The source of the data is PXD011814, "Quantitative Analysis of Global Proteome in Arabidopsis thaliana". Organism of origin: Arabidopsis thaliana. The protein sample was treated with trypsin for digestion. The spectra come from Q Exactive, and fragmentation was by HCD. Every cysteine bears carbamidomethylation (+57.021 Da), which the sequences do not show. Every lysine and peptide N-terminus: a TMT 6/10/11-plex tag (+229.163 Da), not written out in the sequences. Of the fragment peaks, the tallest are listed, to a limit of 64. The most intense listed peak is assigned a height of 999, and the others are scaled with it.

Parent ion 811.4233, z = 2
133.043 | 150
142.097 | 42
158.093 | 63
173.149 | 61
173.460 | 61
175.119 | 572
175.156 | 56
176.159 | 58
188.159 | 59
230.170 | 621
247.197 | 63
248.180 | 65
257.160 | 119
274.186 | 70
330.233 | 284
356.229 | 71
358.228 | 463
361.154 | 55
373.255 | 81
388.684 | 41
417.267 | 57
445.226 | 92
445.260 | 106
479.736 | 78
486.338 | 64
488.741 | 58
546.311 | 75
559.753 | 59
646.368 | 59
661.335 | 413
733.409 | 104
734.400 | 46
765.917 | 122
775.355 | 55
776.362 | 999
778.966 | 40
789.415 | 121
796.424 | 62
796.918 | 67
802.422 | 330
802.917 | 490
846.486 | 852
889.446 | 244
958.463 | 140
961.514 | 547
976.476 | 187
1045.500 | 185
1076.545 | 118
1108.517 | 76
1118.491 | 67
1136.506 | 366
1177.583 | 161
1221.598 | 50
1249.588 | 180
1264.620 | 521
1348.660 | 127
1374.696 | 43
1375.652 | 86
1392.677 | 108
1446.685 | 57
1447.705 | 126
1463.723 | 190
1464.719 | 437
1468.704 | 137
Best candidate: QSTDDISCIVVR
How sure: 99%
Modified residues: only the fixed ones
Calculated mass: 1620.8344 Da
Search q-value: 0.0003
Measured neutral mass: 1620.832 Da
Stretches of unproven order: none
Labelled peaks: 175.119 y1, 274.186 y2, 373.255 y3, 486.338 y4, 646.368 y5, 733.409 y6, 846.486 y7, 961.514 y8, 1076.545 y9, 1177.583 y10, 1264.620 y11, 358.228 b1, 445.260 b2, 546.311 b3, 661.335 b4, 776.362 b5, 889.446 b6, 976.476 b7, 1136.506 b8, 1249.588 b9, 1348.660 b10, 158.093 y1-NH3, 257.160 y2-NH3, 356.229 y3-NH3, 958.463 b7-H2O, 1118.491 b8-H2O, 330.233 a1, 417.267 a2, 1108.517 a8, 1221.598 a9, 802.422 precursor-H2O++, 802.917 precursor-NH3++, 361.154 internal ISC, 133.043 imm C(cam), 230.170 intact tag